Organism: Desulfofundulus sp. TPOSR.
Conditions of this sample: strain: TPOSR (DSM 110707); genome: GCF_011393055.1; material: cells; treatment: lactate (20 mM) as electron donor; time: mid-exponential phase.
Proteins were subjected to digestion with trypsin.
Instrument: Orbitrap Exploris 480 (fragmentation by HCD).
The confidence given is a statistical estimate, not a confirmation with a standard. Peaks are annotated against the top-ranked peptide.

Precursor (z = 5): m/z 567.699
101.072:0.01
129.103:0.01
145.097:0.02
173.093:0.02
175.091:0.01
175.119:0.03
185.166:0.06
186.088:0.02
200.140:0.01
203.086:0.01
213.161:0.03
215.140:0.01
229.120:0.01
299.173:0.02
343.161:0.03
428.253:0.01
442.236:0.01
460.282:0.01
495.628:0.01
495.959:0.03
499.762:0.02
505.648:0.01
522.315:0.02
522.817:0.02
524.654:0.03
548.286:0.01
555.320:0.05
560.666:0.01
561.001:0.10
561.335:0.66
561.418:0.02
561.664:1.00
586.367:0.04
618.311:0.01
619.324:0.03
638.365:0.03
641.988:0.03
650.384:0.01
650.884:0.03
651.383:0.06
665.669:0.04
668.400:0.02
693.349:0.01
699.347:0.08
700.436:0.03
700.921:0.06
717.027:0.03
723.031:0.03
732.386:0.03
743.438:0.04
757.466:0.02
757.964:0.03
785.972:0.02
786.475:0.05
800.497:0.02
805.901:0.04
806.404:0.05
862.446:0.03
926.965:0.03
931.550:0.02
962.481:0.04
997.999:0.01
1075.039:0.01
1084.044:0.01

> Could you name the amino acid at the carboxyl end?
Arginine, i.e. R.

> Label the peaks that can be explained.
175.12 [y1]; 185.17 [a2]; 213.16 [b2]; 299.17 [internal NIA]; 343.16 [internal LDN]; 499.76 [y8^2]; 548.29 [y4]; 555.32 [b5]; 618.31 [y15^3]; 619.32 [y5]; 641.99 [y16^3]; 650.38 [b6-H2O]; 665.67 [y17^3]; 668.40 [b6]; 699.35 [y18^3]; 723.03 [y19^3]; 805.90 [y13^2]; 806.40 [y13^2 isotope]; 862.45 [y14^2]; 926.97 [y15^2]; 962.48 [y16^2]; 998.00 [y17^2]; 1075.04 [y19-H2O^2]; 1084.04 [y19^2]

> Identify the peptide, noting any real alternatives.
VILDNIATAAEIFGRHDEHLALMER, very high